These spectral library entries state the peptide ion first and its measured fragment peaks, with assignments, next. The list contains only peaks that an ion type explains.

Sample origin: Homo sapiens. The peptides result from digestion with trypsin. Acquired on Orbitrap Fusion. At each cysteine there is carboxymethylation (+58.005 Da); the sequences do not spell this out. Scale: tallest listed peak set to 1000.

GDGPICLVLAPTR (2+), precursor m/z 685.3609
	mz:127.087 ab:48 <int GP-CO>
	mz:155.082 ab:90 <int GP>
	mz:175.119 ab:102 <y(1)>
	mz:183.149 ab:151 <int PI-CO>
	mz:211.145 ab:58 <int PI>
	mz:268.166 ab:62 <int GPI>
	mz:270.110 ab:35 <int DGP>
	mz:275.109 ab:38 <int IC>
	mz:309.120 ab:71 <b(4)-H2O>
	mz:327.131 ab:92 <b(4)>
	mz:356.195 ab:98 <y(3)-NH3>
	mz:372.161 ab:55 <int PIC>
	mz:373.221 ab:368 <y(3)>
	mz:374.174 ab:48 <int CLV>
	mz:412.221 ab:121 <a(5)>
	mz:422.206 ab:48 <b(5)-H2O>
	mz:429.182 ab:30 <int GPIC>
	mz:440.216 ab:65 <b(5)>
	mz:444.259 ab:489 <y(4)>
	mz:485.247 ab:26 <int PICL>
	mz:557.345 ab:638 <y(5)>
	mz:570.831 ab:61 <y(10)(2+)>
	mz:601.232 ab:31 <b(6)>
	mz:656.414 ab:641 <y(6)>
	mz:696.312 ab:42 <b(7)-H2O>
	mz:714.318 ab:38 <b(7)>
	mz:769.498 ab:516 <y(7)>
	mz:795.372 ab:52 <b(8)-H2O>
	mz:930.513 ab:1000 <y(8)>
	mz:1043.594 ab:163 <y(9)>
Confidence: 0.99

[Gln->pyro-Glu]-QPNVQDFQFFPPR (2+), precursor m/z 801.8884
	mz:120.081 ab:222 <imm(F)>
	mz:175.119 ab:275 <y(1)>
	mz:272.170 ab:134 <y(2)>
	mz:323.137 ab:392 <b(3)>
	mz:369.226 ab:1000 <y(3)>
	mz:394.210 ab:211 <a(4)>
	mz:422.205 ab:304 <b(4)>
	mz:938.483 ab:174 <y(7)>
	mz:1181.583 ab:206 <y(9)>
Confidence: 0.99

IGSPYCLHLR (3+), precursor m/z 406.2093
	mz:110.071 ab:129 <imm(H)>
	mz:117.066 ab:56 <int GS-CO>
	mz:136.075 ab:205 <imm(Y)>
	mz:143.118 ab:89 <a(2)>
	mz:145.061 ab:57 <int GS>
	mz:157.097 ab:77 <int SP-CO>
	mz:171.113 ab:201 <b(2)>
	mz:175.119 ab:304 <y(1)>
	mz:185.093 ab:38 <int SP>
	mz:223.156 ab:39 <int LH-CO>
	mz:233.129 ab:525 <int PY-CO>
	mz:251.150 ab:60 <int LH>
	mz:258.144 ab:27 <b(3)>
	mz:261.124 ab:145 <int PY>
	mz:288.203 ab:224 <y(2)>
	mz:297.091 ab:46 <int YC-CO>
	mz:320.500 ab:47 <y(7)(3+)>
	mz:325.087 ab:41 <int YC>
	mz:408.238 ab:76 <y(3)-NH3>
	mz:412.168 ab:101 <int CLH>
	mz:422.137 ab:121 <int PYC>
	mz:425.264 ab:335 <y(3)>
	mz:431.716 ab:72 <y(6)(2+)>
	mz:480.245 ab:333 <y(7)(2+)>
	mz:521.316 ab:41 <y(4)-NH3>
	mz:525.252 ab:47 <int CLHL>
	mz:538.350 ab:302 <y(4)>
	mz:543.266 ab:47 <y(9)-H2O(2+)>
	mz:543.768 ab:58 <y(9)-H2O(2+)+i>
	mz:575.227 ab:29 <int YCLH>
	mz:682.341 ab:67 <y(5)-NH3>
	mz:699.365 ab:1000 <y(5)>
	mz:845.403 ab:57 <y(6)-NH3>
	mz:862.430 ab:906 <y(6)>
	mz:959.485 ab:287 <y(7)>
Confidence: 0.99